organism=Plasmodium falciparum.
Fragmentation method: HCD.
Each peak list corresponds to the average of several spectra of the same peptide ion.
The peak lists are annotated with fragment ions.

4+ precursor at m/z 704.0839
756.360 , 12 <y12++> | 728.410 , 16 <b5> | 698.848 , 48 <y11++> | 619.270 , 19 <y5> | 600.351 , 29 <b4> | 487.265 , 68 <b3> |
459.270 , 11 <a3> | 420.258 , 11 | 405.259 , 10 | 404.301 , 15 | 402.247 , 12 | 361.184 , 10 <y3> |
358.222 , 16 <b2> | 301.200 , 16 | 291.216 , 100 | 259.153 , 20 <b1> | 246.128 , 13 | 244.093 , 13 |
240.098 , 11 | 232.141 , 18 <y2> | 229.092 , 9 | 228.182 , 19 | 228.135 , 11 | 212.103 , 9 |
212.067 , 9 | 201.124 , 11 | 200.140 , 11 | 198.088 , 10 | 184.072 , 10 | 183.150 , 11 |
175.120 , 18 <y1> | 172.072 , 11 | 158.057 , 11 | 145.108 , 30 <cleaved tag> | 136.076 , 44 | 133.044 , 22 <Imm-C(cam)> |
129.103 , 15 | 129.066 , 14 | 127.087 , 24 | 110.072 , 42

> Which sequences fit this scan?
1. (itraq4)-NVELQC(cam)LDADDAK(itraq4)ATFDEEEGR: 0.99